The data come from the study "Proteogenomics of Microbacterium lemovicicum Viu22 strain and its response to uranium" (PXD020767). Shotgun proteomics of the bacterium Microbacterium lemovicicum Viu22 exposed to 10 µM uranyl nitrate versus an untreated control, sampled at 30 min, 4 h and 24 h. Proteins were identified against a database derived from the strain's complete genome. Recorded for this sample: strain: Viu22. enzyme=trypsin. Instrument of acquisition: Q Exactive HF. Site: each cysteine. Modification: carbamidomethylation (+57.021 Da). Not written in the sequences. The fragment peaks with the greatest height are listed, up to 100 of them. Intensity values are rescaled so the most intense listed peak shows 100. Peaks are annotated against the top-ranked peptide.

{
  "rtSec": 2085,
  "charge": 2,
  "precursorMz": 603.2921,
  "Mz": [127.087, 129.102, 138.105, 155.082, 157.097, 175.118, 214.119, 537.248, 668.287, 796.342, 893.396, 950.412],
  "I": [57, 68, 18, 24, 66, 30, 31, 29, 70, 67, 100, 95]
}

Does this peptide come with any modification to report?
None to report.

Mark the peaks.
ion	m/z
y1	175.118
y4	537.248
y5	668.287
y7	796.342
y8	893.396
y9	950.412
b2	157.097
a2	129.102
internal GP-CO	127.087
internal GP	155.082
internal GVG	214.119

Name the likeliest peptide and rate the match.
VGVGPGAMCTTR, probability 99%

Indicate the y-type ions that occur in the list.
y1, y4, y5, y7, y8 and y9.

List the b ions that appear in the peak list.
b2.